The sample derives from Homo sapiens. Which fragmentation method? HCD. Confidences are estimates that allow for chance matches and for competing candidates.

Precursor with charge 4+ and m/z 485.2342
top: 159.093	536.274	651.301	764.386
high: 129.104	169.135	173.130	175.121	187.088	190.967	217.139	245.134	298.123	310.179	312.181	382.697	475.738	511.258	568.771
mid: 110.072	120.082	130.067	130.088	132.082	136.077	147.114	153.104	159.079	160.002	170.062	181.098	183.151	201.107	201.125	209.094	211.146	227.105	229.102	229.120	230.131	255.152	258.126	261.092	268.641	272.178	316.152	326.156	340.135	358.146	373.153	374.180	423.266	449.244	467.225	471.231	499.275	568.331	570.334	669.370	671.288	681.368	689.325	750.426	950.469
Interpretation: IMEPMSLDAWLDSHHR (99%)
Chemical formula: C84H128N24O25S2 | Explained intensity: 66% | Backbone bonds with an ion: 12 of 15 | Source protein: 3-hydroxyanthranilate 3,4-dioxygenase (HAAO, P46952) | Protein positions: 177-192 | Protein's organism: Homo sapiens | Neutral mass: 1936.908 Da | Stretches of unproven order: I1-M2, M5-L7
Matched peaks: 110.072 = immonium H | 159.093 = immonium W | 173.130 = int. SL-CO | 175.121 = y1+ | 201.107 = int. PM-CO | 201.125 = int. SL | 209.094 = int. EP-H2O | 217.139 = a2+ | 227.105 = int. EP | 229.102 = int. PM | 229.120 = int. LD | 230.131 = int. AW-CO | 245.134 = b2+ | 258.126 = int. AW | 261.092 = int. ME | 268.641 = y4++ | 312.181 = y2+ | 316.152 = int. SLD | 326.156 = y5++ | 340.135 = int. MEP-H2O | 358.146 = int. MEP | 373.153 = int. DAW | 374.180 = b3+ | 382.697 = y6++ | 449.244 = y3+ | 467.225 = y7-NH3++ | 471.231 = b4+ | 475.738 = y7++ | 511.258 = y8++ | 536.274 = y4+ | 568.771 = y9++ | 651.301 = y5+ | 764.386 = y6+ | 950.469 = y7+